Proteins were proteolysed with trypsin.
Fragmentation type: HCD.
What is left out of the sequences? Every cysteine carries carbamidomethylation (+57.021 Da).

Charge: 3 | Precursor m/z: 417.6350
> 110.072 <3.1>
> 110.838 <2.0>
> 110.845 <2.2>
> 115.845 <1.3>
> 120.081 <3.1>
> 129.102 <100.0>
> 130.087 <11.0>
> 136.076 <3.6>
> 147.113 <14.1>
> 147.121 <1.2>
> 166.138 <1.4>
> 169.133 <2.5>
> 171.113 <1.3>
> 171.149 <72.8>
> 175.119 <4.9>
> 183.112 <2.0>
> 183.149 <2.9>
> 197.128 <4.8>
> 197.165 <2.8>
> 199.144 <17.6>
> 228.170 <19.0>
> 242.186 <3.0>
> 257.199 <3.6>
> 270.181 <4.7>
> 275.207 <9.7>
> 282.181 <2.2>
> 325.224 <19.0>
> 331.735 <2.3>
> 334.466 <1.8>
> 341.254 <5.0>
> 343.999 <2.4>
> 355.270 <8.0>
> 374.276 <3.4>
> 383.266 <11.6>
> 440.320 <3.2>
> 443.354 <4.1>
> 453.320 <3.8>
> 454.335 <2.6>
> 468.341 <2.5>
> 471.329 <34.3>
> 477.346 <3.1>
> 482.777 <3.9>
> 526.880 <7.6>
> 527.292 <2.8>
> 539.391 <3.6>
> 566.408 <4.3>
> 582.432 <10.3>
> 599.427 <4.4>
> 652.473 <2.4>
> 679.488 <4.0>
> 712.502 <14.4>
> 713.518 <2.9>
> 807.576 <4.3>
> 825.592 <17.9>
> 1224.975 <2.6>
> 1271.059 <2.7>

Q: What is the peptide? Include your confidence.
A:
1) VVVKILKPVKK, probability 99%

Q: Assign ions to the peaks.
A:
y(1)-H2O 129.102
a(2) 171.149
y(4) 471.329
internal KPV 325.224
internal VK 228.170
y(7) 825.592
b(2) 199.144
y(6) 712.502
y(1) 147.113
y(1)-NH3 130.087
y(2) 275.207
internal KIL 355.270
y(9)^2 526.880
internal VKI 341.254
internal PV 197.128
y(5) 599.427
y(4)-H2O 453.320
b(5) 539.391
y(2)-H2O 257.199
y(3) 374.276
internal VVKI 440.320
y(8)^2 477.346
internal KI 242.186
internal VKIL 454.335
internal PV-CO 169.133
b(6) 652.473

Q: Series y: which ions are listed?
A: y1, y2, y3, y4, y5, y6, y7, y8 and y9.

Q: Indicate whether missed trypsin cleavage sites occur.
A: 2, C-terminal to K4 and K10.